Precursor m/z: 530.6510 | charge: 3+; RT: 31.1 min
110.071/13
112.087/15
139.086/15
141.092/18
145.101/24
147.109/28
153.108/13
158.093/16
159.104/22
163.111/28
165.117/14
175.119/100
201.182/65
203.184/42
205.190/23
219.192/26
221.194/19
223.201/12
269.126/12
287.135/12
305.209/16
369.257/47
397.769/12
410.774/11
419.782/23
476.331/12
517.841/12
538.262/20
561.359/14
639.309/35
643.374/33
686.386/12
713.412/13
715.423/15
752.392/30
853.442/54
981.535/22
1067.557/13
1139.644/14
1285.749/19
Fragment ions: 112.087 [immonium R-NH3], 158.093 [y1-NH3], 175.119 [y1], 287.135 [y2-NH3], 369.257 [b1^2], 410.774 [b2-H2O^2], 419.782 [b2^2], 476.331 [b3^2], 517.841 [b4-H2O^2], 538.262 [y4], 561.359 [b5-H2O^2], 639.309 [y5], 752.392 [y6], 853.442 [y7]
What it could be: {"(itraq8)-K(itraq8)TLTSFER": "99%"}
Mods: an iTRAQ 8-plex tag on the N-terminus and an iTRAQ 8-plex tag on K1 | Elemental formula: C57[13C]14H120N18[15N]2O20 | Precursor mass error: -5.4 ppm | Matched intensity: 43% | Bonds covered: 5 of 7 | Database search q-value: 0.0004 | Measured neutral mass: 1588.931 Da | Order not fixed by the main ion series: S5-E7

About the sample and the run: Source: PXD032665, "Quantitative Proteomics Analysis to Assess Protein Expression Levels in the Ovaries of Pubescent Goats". The sample analysed here came from Capra hircus. Recorded for this sample: strain: Anhui white goat; material: ovary; itraq mix: prepubertal and pubertal ovaries. The enzyme used for digestion was trypsin. Measured on Q Exactive HF.